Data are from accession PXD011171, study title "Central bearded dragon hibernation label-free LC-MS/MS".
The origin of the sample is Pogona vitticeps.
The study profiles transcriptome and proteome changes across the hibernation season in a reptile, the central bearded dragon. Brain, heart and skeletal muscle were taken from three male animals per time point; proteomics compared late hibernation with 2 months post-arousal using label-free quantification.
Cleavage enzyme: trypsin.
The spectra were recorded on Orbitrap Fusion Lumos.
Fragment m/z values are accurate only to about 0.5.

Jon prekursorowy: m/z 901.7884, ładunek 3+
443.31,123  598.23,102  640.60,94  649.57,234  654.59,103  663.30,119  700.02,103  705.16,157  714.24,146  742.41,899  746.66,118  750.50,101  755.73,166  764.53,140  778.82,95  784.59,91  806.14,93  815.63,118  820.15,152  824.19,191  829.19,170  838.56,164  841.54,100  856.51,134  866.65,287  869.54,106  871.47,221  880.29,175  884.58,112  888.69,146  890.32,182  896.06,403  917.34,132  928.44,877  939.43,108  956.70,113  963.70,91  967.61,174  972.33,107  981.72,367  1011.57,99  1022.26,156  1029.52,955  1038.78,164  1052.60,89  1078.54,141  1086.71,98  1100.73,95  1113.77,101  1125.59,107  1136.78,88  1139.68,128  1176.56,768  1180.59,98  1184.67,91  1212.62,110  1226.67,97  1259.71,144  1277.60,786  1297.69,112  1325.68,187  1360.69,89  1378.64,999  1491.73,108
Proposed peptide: VSSAPRGPSKASSITTFTGEPNVC[Carbamidomethyl]PR
Conf.: 99%
Modified residues: carbamidomethylation on C24 | Chemical formula: C114H187N35O39S | Calculated monoisotopic mass: 2702.3446 Da | Error: -0.5 ppm | Cleavages seen: 11 of 25 | Protein match: Cysteine-rich protein 2 (LOC110089733, A0A6J0V8W7) | Location: 102-127 | Taxon: Pogona vitticeps | Measured neutral mass: 2702.343 Da | Order not shown by the fragments: V1-A4, P5-S12, P21-V23, C24-R26
Annotation: 742.41 -> y6, 871.47 -> y7, 928.44 -> y8, 1029.52 -> y9, 1176.56 -> y10, 1277.60 -> y11, 1378.64 -> y12, 1491.73 -> y13, 746.66 -> y13²⁺, 1180.59 -> y22²⁺, 1125.59 -> b12, 1212.62 -> b13, 1325.68 -> b14, 663.30 -> b14²⁺, 714.24 -> b15²⁺, 764.53 -> b16²⁺, 888.69 -> b18²⁺, 917.34 -> b19²⁺, 981.72 -> b20²⁺, 1136.78 -> b23²⁺, 1360.69 -> y12-H2O, 829.19 -> b17-H2O²⁺, 967.61 -> b10 or y18-H2O²⁺, 896.06 -> precursor-H2O³⁺